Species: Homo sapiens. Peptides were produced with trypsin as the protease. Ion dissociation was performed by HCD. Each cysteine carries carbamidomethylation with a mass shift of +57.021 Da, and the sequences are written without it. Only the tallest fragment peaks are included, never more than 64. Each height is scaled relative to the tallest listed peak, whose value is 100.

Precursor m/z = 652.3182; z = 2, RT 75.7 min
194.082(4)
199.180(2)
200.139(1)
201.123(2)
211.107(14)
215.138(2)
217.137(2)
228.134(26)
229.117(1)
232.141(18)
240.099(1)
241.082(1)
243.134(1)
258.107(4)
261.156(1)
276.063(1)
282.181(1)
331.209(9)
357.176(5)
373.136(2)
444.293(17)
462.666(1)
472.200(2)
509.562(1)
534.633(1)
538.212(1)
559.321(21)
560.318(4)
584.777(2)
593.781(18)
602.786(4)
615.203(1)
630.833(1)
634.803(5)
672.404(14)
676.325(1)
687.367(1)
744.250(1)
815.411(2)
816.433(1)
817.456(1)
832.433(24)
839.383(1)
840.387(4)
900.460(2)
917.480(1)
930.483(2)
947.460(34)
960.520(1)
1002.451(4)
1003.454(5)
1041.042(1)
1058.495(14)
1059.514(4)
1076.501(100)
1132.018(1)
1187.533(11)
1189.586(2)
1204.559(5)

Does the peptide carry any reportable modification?
Yes. Reportable: deamidation on N4.

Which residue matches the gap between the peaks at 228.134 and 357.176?
The gap comes to 129.042. The residue that fits is glutamate (E), residue mass 129.043.

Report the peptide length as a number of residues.
It has 11 residues.

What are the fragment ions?
232.141  y2+ +GR
331.209  y3+ +V
444.293  y4+ +L
559.321  y5+ +D
672.404  y6+ +I
832.433  y7+ +C
947.460  y8+ +N(+0.98)
1076.501  y9+ +E
1204.559  y10+ +Q
602.786  y10++
228.134  b2+ +VQ
357.176  b3+ +E
472.200  b4+ +N(+0.98)
815.411  y7-NH3+
1058.495  y9-H2O+
1187.533  y10-NH3+
593.781  y10-H2O++
211.107  b2-NH3+
615.203  b5-NH3+
200.139  a2+
201.123  internal ID-CO
229.117  internal ID
240.099  internal QE-H2O
258.107  internal QE
276.063  internal N(+0.98)C
373.136  internal QEN(+0.98)

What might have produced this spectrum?
VQEN(+0.98)CIDLVGR
ID confidence: firm

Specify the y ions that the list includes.
y2, y3, y4, y5, y6, y7, y8, y9 and y10.

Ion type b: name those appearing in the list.
b2, b3 and b4.

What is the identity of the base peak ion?
m/z 1076.501, ion y9+, the last 9 residues (ENCIDLVGR), charge 1+.